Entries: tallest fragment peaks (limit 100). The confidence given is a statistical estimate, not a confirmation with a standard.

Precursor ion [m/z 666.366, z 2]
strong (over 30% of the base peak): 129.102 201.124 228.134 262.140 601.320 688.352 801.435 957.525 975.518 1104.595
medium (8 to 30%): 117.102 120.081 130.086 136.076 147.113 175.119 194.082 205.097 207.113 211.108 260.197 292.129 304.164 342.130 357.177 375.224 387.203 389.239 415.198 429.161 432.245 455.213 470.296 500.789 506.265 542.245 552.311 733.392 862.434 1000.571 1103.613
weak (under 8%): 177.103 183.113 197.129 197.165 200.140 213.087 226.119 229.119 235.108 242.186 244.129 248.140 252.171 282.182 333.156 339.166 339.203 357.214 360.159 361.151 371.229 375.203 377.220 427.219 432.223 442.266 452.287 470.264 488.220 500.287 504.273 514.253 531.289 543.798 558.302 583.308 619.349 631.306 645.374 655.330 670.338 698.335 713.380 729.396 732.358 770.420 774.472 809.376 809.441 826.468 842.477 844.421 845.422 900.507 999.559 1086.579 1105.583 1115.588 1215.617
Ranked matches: {"DIKLENLMLDK": 0.65, "DLKLENLMLDK": 0.30}
The sequence fits with Ile and with Leu.
Fragment annotation under the best match: 129.10 (y1-H2O) | 262.14 (y2) | 201.12 (a2) | 975.52 (y8) | 211.11 (b2-H2O) | 375.22 (y3) | 147.11 (y1) | 862.43 (y7) | 357.18 (LEN internal) | 506.27 (y4) | 130.09 (y1-NH3) | 552.31 (y9(2+)) | 470.30 (b4) | 733.39 (y6) | 1103.61 (y9) | 244.13 (y2-H2O) | 470.26 (LENL internal) | 371.23 (KLE internal) | 339.20 (b3-H2O) | 826.47 (b7) | 357.21 (b3) | 488.22 (ENLM internal) | 452.29 (b4-H2O) | 229.12 (b2) | 713.38 (b6) | 619.35 (y5) | 543.80 (y9-NH3(2+)) | 844.42 (y7-H2O) | 360.16 (MLD internal) | 339.17 (LEN-H2O internal) | 1086.58 (y9-NH3) | 809.44 (b7-NH3)

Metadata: organism=Homo sapiens. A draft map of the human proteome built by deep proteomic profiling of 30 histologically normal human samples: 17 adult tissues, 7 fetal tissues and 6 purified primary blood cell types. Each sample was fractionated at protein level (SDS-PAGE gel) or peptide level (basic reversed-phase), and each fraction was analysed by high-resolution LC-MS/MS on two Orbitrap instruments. Recorded for this sample: clinical group: histologically normal; time: adult; material: testis; extract: basic reversed-phase peptide fractionation; method: basic reversed-phase fractionation, LTQ Orbitrap Elite; fraction: 15. The digesting enzyme was trypsin. Fragmentation: HCD.